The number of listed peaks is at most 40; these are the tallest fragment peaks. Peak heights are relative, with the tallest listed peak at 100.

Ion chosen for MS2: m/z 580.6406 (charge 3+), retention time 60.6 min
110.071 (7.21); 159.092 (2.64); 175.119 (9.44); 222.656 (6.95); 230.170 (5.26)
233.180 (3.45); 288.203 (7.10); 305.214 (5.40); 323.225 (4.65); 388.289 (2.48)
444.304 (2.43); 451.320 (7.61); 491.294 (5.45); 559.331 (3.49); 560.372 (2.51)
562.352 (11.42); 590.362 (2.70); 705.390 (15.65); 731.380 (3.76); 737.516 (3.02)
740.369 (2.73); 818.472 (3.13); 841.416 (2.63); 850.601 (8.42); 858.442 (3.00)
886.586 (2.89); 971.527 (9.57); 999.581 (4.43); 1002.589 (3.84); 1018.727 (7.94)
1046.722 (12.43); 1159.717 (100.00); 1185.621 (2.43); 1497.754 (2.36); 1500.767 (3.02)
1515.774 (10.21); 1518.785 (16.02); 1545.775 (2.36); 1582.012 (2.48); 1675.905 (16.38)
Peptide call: [+304.2071]-WVDLTM[+15.9949]DDIRR
ID confidence: 99%
Mods: a TMTpro tag on the N-terminus and oxidation on M6; Theoretical neutral mass: 1738.8997 Da; Explained intensity: 22%; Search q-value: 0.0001; Protein's organism: Rattus norvegicus; Order not fixed by the main ion series: T5-D7, I9-R10
Annotated peaks: 159.092: Imm-W, 175.119: y1, 222.656: y3²⁺, 305.214: cleaved tag, 444.304: y3, 491.294: b1, 559.331: y4, 590.362: b2, 705.390: b3, 818.472: b4, 858.442: y7-CH4SO, 971.527: y8-CH4SO, 1185.621: y10-CH4SO

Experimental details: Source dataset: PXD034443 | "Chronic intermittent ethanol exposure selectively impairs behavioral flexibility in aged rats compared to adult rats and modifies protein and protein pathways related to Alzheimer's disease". Organism of origin: Rattus norvegicus. Recorded for this sample: material: hippocampus; time: aged (70 weeks old at start); tmt mix: ethanol gavage and water gavage rats; fraction: 3. The protease used was trypsin. The spectra were recorded on Q Exactive HF.